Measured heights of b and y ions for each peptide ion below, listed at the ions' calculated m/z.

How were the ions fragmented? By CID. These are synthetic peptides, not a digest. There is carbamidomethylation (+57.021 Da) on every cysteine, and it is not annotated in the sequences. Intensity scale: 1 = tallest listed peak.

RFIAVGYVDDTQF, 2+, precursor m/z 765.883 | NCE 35
294.145 0.05 "y2+"
304.177 0.02 "b2+"
395.193 0.05 "y3+"
404.229 0.02 "b7++"
417.261 0.13 "b3+"
453.763 0.09 "b8++"
488.298 0.16 "b4+"
510.219 0.05 "y4+"
511.277 0.09 "b9++"
568.790 0.04 "b10++"
587.366 0.51 "b5+"
619.314 0.24 "b11++"
625.246 0.19 "y5+"
644.388 0.09 "b6+"
683.344 1.00 "b12++"
724.315 0.38 "y6+"
807.451 0.41 "b7+"
887.378 0.08 "y7+"
906.520 0.48 "b8+"
944.400 0.41 "y8+"
1021.547 0.16 "b9+"
1043.468 0.14 "y9+"
1114.505 0.14 "y10+"
1136.573 0.09 "b10+"
1227.589 0.03 "y11+"
1237.621 0.19 "b11+"

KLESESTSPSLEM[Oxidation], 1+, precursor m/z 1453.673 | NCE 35
587.304 0.05 "b5+"
592.265 0.17 "y5+"
674.336 0.07 "b6+"
679.297 0.07 "y6+"
775.383 0.14 "b7+"
780.344 0.02 "y7+"
862.415 0.63 "b8+"
867.376 0.06 "y8+"
959.468 0.04 "b9+"
996.419 0.02 "y9+"
1046.500 0.09 "b10+"
1083.451 0.06 "y10+"
1159.584 0.46 "b11+"
1212.494 0.02 "y11+"
1288.627 1.00 "b12+"
1325.578 0.03 "y12+"

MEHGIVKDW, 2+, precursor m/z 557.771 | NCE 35
205.097 0.05 "y1+"
228.089 0.02 "b4++"
261.090 0.03 "b2+"
274.147 0.01 "y4++"
284.631 0.01 "b5++"
320.124 0.12 "y2+"
398.149 0.14 "b3+"
427.730 1.00 "y7++"
448.219 0.12 "y3+"
455.171 0.19 "b4+"
492.251 0.04 "y8++"
547.287 0.11 "y4+"
568.255 0.10 "b5+"
660.372 0.04 "y5+"
667.323 0.16 "b6+"
717.393 0.24 "y6+"
795.418 0.07 "b7+"
854.452 0.09 "y7+"
910.445 0.07 "b8+"

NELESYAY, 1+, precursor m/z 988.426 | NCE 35
357.177 0.10 "b3+"
486.219 0.18 "b4+"
503.214 0.05 "y4+"
573.251 0.11 "b5+"
632.256 0.08 "y5+"
736.315 0.54 "b6+"
745.340 0.13 "y6+"
807.352 1.00 "b7+"
874.383 0.02 "y7+"